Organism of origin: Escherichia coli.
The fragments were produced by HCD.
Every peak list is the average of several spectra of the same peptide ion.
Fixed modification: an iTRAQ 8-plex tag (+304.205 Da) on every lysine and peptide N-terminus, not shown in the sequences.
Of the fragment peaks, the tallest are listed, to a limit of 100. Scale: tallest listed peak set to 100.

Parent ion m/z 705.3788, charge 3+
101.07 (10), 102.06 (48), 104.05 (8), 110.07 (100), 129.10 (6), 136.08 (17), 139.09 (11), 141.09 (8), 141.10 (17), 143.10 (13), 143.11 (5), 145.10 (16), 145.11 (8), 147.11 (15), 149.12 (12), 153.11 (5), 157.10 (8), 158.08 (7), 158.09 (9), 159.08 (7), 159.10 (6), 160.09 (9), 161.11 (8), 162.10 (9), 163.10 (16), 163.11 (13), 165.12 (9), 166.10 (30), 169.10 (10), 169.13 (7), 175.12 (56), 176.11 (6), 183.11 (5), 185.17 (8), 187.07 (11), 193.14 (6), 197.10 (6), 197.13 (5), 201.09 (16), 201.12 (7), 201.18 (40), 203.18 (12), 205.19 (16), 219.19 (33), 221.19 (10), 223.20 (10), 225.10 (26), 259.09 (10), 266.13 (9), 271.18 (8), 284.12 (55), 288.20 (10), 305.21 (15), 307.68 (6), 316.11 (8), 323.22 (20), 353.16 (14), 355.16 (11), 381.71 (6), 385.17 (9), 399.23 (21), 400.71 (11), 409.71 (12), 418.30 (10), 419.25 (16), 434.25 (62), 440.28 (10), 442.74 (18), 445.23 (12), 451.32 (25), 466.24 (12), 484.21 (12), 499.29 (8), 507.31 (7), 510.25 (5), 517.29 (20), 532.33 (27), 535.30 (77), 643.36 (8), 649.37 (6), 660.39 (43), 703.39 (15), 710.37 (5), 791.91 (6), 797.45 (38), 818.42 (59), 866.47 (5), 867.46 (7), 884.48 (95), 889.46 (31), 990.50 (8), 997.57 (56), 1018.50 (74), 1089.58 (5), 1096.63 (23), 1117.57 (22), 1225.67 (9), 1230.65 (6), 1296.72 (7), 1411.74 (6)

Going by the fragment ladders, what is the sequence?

With m/z 705.3788 and charge 3+, the precursor has a neutral mass of 2113.115 Da.

Stepping through the y ions from the C-terminus, beginning from water plus a proton (19.018):
y1 175.12: +156.10 = R
y2 288.20: +113.08 = L/I
y3 419.25: +131.05 = M
y4 532.33: +113.08 = L/I
y5 660.39: +128.06 = Q
y6 797.45: +137.06 = H
y7 884.48: +87.03 = S
y8 997.57: +113.09 = L/I
y9 1096.63: +99.06 = V
y10 1225.67: +129.04 = E
y11 1296.72: +71.05 = A
y12 1411.74: +115.02 = D
From the end of the y ladder to the whole peptide (MH+): 702.38 = residues left unassigned

Beginning at a proton (1.007), read the b ions from the N-terminus:
b1 434.25: +433.24 = E with the terminal +304.21
b2 535.30: +101.05 = T
b4 703.39: +168.09 = a gap that fits A + P (order open)
b5 818.42: +115.03 = D
b6 889.46: +71.04 = A
b7 1018.50: +129.04 = E
b8 1117.57: +99.07 = V
b9 1230.65: +113.08 = L/I

From these steps alone: ET<gap 168.09>DAEVLSHQLMLR. Each L may be isoleucine.

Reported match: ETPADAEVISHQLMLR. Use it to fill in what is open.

168.09: PA, 168.090 by calculation
Whole peptide: calculated 2113.114 Da, measured 2113.115.

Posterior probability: 99%
Peak labels:
- imm Q, 101.07
- imm E, 102.06
- imm M, 104.05
- imm H, 110.07
- int(PA-CO), 141.10
- y1-NH3, 158.09
- int(AD-CO), 159.08
- int(PA), 169.10
- y1, 175.12
- int(IS-H2O), 183.11
- int(AD), 187.07
- int(SH-CO), 197.10
- int(AE), 201.09
- int(IS), 201.12
- int(SH), 225.10
- int(HQ), 266.13
- y2-NH3, 271.18
- int(PAD), 284.12
- y2, 288.20
- whole tag, 305.21
- int(DAE), 316.11
- int(SHQ), 353.16
- int(PADA), 355.16
- int(TPAD), 385.17
- y6++, 399.23
- y3, 419.25
- b1, 434.25
- y7++, 442.74
- int(ISHQ), 466.24
- int(PADAE), 484.21
- y8++, 499.29
- a2, 507.31
- int(HQLM), 510.25
- b2-H2O, 517.29
- y4, 532.33
- b2, 535.30
- y5-NH3, 643.36
- y5, 660.39
- b4, 703.39
- b12++, 791.91
- y6, 797.45
- b5, 818.42
- y7-H2O, 866.47
- y7-NH3, 867.46
- y7, 884.48
- b6, 889.46
- a7, 990.50
- y8, 997.57
- b7, 1018.50
- a8, 1089.58
- y9, 1096.63
- b8, 1117.57
- y10, 1225.67
- b9, 1230.65
- y11, 1296.72
- y12, 1411.74